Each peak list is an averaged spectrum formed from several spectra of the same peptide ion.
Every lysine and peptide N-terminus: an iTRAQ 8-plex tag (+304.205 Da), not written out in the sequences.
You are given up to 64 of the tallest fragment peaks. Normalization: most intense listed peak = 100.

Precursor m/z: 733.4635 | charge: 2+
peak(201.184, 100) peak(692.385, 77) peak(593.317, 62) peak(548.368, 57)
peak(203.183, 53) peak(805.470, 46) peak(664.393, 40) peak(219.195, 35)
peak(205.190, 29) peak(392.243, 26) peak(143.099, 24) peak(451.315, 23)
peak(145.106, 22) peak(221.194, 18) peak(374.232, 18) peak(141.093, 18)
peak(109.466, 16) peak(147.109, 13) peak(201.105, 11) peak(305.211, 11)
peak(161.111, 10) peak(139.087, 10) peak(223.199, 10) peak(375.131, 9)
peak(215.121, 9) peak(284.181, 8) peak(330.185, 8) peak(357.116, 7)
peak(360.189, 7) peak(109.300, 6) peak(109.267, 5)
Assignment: SSGGVLLPK (confident)
Modified residues: only the fixed ones
Order not shown by the fragments: S2-G4
Fragment annotation: intact tag at 305.211, b1 at 392.243, y1 at 451.315, y2 at 548.368, b4 at 593.317, a5 at 664.393, b5 at 692.385, b6 at 805.470

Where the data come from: Sampled organism(s): Arabidopsis thaliana. Peptide fragmentation: HCD.